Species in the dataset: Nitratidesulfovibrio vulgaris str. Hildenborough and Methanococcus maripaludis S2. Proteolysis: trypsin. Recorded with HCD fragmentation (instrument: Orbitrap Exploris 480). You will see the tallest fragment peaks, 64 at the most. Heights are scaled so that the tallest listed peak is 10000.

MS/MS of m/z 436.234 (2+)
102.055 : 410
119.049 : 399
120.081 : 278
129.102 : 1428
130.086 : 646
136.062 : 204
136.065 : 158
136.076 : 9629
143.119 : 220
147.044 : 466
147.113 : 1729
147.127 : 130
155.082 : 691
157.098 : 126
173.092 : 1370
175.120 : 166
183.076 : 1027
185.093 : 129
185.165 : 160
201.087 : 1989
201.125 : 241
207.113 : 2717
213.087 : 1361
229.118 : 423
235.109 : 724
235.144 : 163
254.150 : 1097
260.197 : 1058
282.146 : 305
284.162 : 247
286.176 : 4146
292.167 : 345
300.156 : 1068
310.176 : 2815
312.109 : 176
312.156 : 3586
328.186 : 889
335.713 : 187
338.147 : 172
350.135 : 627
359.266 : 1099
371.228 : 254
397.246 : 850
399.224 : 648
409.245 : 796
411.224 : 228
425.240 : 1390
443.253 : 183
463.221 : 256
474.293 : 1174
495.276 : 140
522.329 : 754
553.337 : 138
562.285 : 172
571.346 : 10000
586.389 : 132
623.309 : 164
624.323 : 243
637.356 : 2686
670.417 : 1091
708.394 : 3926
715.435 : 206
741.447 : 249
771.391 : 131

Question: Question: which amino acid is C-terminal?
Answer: It is lysine (K).

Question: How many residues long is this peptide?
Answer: Number of residues: 7.

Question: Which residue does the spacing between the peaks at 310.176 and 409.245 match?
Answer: The spacing comes out at 99.069. That corresponds to valine (V), residue mass 99.068.

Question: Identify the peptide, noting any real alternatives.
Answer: YADLVYK
How sure: confident
Not ruled out: none close

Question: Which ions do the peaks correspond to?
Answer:
136.076: Y immonium
708.394: y6+
310.176: y2+
207.113: a2+
637.356: y5+
147.113: y1+
129.102: y1-H2O+
328.186: DLV internal
409.245: y3+
522.329: y4+
235.109: b2+
399.224: ADLV internal
130.086: y1-NH3+
350.135: b3+
292.167: y2-H2O+
463.221: b4+
562.285: b5+
Likely also present: EAVPDVIK, charge 2, m/z 435.75; its peaks: b2+ 201.087, y2+ 260.197, b3+ 300.156, y3+ 359.266, y4+ 474.293, y5+ 571.346, y6+ 670.417, y7+ 741.447